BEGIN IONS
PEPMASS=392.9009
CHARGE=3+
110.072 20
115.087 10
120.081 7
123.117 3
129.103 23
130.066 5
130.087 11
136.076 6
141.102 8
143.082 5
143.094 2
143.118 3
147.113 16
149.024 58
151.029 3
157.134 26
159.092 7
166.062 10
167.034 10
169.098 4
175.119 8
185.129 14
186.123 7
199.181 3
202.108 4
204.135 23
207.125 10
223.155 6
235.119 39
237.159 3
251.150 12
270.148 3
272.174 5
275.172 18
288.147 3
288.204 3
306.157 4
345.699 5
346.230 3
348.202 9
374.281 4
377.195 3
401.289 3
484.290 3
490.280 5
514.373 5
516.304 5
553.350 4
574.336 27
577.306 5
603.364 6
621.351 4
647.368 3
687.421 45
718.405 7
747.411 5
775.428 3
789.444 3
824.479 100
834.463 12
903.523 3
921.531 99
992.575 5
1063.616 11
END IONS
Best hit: LAAPHLLWAGK 99%
Molecular formula: C57H89N15O12
Theoretical neutral mass: 1175.6815 Da
Precursor mass error: -0.5 ppm
Explained intensity: 74%
Organism: Trypanosoma brucei
Interpreted peaks: 824.479 [y7], 921.531 [y8], 687.421 [y6], 235.119 [internal PH], 574.336 [y5], 157.134 [a2], 204.135 [y2], 129.103 [y1-H2O], 110.072 [imm H], 275.172 [y3], 147.113 [y1], 185.129 [b2], 251.150 [internal HL], 1063.616 [y10], 130.087 [y1-NH3], 115.087 [internal AA-CO], 207.125 [internal PH-CO], 348.202 [internal PHL], 141.102 [internal AP-CO], 718.405 [internal PHLLWA], 159.092 [imm W], 186.123 [y2-H2O], 223.155 [internal HL-CO], 603.364 [b6], 143.082 [internal AA], 992.575 [y9], 490.280 [b5], 306.157 [internal APH], 169.098 [internal AP], 647.368 [internal PHLLW], 377.195 [internal AAPH], 484.290 [internal LLWA]

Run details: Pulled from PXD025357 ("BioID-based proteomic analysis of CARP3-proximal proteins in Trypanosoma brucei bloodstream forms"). The sample under study is from Trypanosoma brucei. Conditions of this sample: material: cells; time: bloodstream form. Cleavage enzyme: trypsin. Spectra were acquired on Q Exactive. The peak lists were processed by MaxQuant, which moves fragments of known charge to their 1+ m/z.